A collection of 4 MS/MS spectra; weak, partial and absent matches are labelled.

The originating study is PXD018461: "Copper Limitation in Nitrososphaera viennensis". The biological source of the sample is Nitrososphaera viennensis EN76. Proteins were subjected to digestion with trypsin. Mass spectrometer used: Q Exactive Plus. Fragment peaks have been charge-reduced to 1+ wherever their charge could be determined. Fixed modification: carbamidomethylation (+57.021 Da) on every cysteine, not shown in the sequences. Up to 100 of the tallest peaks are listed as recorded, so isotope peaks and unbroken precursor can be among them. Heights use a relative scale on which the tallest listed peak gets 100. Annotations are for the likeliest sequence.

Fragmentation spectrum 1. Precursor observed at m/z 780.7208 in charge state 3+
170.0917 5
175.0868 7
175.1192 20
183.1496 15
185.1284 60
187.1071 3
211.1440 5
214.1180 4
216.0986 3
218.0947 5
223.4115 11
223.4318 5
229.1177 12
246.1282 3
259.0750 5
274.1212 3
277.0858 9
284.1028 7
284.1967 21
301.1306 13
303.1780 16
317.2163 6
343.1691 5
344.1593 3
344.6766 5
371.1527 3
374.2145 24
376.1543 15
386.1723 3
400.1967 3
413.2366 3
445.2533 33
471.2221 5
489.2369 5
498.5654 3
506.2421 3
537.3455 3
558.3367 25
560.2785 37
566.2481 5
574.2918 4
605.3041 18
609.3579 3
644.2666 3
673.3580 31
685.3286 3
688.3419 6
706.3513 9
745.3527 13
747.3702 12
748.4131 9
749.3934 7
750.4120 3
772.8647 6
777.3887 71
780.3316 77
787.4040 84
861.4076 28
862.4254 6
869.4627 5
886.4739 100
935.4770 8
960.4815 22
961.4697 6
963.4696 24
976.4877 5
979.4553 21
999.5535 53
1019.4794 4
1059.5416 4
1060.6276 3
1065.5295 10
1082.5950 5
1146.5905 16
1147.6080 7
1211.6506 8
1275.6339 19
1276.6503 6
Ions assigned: no assignments
Top hit: not identified

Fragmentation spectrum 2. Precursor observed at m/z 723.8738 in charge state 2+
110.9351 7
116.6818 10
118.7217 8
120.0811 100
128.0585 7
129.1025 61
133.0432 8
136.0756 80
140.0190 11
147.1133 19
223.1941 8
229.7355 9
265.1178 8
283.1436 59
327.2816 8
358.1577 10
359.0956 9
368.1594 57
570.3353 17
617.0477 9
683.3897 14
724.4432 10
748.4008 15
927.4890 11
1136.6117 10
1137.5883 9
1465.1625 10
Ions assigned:
  147.1133 y1 +K
  748.4008 y6
  1136.6117 y10
  368.1594 b3 +FYG
  129.1025 y1-H2O
  283.1436 a2
  120.0811 F immonium
  136.0756 Y immonium
Top hit: FYGALFGWKTEK
P(correct): 75%

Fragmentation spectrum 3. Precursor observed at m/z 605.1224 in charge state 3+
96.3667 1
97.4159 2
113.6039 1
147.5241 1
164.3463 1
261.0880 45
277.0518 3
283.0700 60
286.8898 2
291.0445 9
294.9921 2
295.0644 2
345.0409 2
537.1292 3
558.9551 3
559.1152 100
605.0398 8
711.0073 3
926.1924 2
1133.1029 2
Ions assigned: no assignments
Top hit: none found

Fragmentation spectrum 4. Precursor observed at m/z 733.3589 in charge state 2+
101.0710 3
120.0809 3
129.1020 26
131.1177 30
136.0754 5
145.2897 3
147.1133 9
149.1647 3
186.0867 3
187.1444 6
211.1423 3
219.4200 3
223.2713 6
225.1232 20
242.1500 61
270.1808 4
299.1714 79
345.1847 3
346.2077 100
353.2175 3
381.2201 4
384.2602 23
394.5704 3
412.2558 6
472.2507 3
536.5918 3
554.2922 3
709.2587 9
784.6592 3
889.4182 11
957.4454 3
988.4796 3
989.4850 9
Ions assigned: no assignments
Top hit: none found